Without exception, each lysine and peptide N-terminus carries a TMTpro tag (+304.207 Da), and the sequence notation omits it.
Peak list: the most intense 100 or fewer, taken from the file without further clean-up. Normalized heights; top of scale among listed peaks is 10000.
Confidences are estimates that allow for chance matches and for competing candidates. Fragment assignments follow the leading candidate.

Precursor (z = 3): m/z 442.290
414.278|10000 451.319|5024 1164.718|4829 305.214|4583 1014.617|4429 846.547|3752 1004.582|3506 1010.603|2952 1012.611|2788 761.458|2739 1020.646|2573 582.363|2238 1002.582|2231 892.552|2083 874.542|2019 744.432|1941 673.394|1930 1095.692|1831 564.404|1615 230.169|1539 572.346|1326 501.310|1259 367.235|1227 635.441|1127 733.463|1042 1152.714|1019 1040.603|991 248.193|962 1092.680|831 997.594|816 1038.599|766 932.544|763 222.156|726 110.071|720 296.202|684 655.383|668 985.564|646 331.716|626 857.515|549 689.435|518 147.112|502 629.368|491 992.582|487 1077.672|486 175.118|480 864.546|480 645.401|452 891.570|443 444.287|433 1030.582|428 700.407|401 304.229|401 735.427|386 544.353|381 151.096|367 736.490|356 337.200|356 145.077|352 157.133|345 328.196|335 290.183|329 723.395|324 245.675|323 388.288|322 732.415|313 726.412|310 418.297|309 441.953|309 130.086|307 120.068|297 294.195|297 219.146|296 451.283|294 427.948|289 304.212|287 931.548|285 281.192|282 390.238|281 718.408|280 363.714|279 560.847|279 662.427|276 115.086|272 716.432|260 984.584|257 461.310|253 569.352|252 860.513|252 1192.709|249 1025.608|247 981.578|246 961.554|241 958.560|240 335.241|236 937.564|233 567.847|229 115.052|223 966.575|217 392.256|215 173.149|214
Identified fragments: 451.319 [y1+]; 564.404 [y2+]; 635.441 [y3+]; 736.490 [y4+]; 864.546 [y6+]; 461.310 [b1+]; 761.458 [b5+]; 874.542 [b6+]; 501.310 [b2-NH3+]; 572.346 [b3-NH3+]; 673.394 [b4-NH3+]; 337.200 [b4-NH3++]; 744.432 [b5-NH3+]; 857.515 [b6-NH3+]; 733.463 [a5+]; 846.547 [a6+]; 305.214 [whole tag]
Possible identities:
  RGATAIK | high, 95%
Chemical formula: C46[13C]14H107N13[15N]4O15 | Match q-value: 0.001 | Stretches of unproven order: G2-A3

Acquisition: The sample was taken from Mus musculus. Sample details: strain: C57BL/6J; genotype: wild type; mixed in run: ages 6, 15, 24 and 30 months. Protease for the digest: trypsin. The experiment used Orbitrap Fusion Lumos as its mass spectrometer.